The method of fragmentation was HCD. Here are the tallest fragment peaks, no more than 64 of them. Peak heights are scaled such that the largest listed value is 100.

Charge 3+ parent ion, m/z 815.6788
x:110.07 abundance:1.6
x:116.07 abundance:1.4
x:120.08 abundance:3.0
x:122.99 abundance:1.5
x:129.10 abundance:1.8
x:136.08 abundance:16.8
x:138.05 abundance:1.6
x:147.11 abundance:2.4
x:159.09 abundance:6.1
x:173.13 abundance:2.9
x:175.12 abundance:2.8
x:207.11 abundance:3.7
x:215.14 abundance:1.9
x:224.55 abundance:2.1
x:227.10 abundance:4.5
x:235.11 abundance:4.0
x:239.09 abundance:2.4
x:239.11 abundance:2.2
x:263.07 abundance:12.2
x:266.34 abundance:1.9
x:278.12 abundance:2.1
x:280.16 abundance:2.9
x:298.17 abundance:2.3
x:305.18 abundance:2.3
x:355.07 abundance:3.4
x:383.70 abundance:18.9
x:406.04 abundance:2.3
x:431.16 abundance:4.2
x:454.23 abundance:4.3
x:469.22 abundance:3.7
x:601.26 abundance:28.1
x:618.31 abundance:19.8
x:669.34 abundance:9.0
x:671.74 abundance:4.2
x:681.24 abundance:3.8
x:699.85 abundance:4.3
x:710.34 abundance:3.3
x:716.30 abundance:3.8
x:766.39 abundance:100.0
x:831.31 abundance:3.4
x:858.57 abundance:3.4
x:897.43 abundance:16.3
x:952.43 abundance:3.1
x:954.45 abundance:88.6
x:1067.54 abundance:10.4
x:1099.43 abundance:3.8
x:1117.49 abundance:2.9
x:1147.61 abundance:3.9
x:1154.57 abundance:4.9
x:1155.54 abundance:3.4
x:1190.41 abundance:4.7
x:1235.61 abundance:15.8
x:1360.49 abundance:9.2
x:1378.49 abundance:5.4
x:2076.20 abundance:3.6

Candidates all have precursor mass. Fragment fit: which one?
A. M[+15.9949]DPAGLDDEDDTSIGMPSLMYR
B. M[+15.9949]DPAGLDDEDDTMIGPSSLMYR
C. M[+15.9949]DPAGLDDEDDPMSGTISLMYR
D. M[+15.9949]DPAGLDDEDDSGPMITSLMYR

Answer: A

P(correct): 99%
Ion assignments:
mz,ion
766.39,y6
954.45,y8
601.26,b6
383.70,y6 2+
136.08,Imm-Y
897.43,y7
263.07,b2
1067.54,y9
1360.49,b13-H2O
669.34,y5
1378.49,b13
1154.57,y10
1190.41,b11
454.23,int. PAGLD
431.16,b4
716.30,b7
469.22,y3
831.31,b8
280.16,int. PSL-H2O
175.12,y1
298.17,int. PSL